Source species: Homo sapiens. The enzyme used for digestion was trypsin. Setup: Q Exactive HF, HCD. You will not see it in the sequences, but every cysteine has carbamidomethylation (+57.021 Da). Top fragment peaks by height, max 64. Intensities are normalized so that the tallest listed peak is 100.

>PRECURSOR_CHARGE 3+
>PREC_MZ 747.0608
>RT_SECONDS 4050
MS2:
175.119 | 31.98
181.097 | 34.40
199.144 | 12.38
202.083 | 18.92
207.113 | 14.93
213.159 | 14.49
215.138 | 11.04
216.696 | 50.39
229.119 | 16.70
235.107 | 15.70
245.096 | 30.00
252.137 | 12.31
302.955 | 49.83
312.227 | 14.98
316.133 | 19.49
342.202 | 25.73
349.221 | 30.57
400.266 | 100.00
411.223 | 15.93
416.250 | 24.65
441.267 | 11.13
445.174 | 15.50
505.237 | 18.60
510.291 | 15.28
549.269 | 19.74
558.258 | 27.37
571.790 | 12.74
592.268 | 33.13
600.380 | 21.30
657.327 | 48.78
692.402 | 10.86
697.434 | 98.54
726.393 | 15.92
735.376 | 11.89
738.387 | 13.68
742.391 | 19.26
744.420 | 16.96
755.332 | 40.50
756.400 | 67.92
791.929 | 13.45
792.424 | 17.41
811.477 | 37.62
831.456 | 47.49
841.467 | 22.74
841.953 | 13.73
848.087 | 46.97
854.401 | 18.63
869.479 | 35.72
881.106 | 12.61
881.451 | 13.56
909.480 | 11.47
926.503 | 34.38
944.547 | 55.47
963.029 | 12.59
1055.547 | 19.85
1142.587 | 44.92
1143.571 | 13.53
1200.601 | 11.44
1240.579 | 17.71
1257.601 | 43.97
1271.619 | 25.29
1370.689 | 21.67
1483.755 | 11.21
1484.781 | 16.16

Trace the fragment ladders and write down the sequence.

In neutral form, the 3+ precursor at m/z 747.0608 has a mass of 2238.161 Da.

From the C-terminus, the y series, with water plus one proton (19.018) as its origin:
y1 175.119: +156.101 = R
y3 400.266: +225.147 = tentatively K + P, order unknown
y5 600.380: +200.114 = tentatively L/I + S, or T + V, order unknown
y6 697.434: +97.054 = P
y7 811.477: +114.043 = N
y8 926.503: +115.026 = D
y9 1055.547: +129.044 = E
y10 1142.587: +87.040 = S
y11 1257.601: +115.014 = D
y12 1370.689: +113.088 = L/I
Last y ion to whole peptide (MH+): 868.48 = a gap, left open

The b ladder begins at 1.007 (a proton) and is read from the N-terminus:
b2 245.096: +244.089 = tentatively D + E, or M(+15.99) + P, order unknown
b3 316.133: +71.037 = A
b4 445.174: +129.041 = E
b5 558.258: +113.084 = L/I
b6 657.327: +99.069 = V
b7 756.400: +99.073 = V
b8 869.479: +113.079 = L/I

Combined: [244.089 Da]AELVVLLDSEDNP[200.114 Da][225.147 Da]R. These steps give only the mass of each gap. Mass does not tell L from I, so L stands for either.

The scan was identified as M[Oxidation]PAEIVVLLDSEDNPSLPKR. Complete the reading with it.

244.089: M[Oxidation]P, 244.088 by calculation
200.114: SL, 200.116 by calculation
225.147: PK, 225.148 by calculation
Calculated mass 2238.157 Da; observed 2238.161 Da.

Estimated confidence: confident
Labelled peaks:
175.119 → y1
400.266 → y3
600.380 → y5
697.434 → y6
349.221 → y6^2
811.477 → y7
926.503 → y8
1055.547 → y9
1142.587 → y10
571.790 → y10^2
1257.601 → y11
1370.689 → y12
742.391 → y13^2
791.929 → y14^2
245.096 → b2
316.133 → b3
445.174 → b4
558.258 → b5
657.327 → b6
756.400 → b7
869.479 → b8
909.480 → y8-17
1240.579 → y11-17
181.097 → b2-64
738.387 → b7-18
199.144 → int VV
213.159 → int IV
229.119 → int LD
312.227 → int IVV
342.202 → int EIV
411.223 → int PAEI
441.267 → int EIVV
510.291 → int PAEIV
792.424 → y14^2 isotope
Looks chimeric with: SFSNIISTLNPTAK/2 at m/z 746.90, with b2 235.107, y4 416.250, b5 549.269, y7 744.420, y8 831.456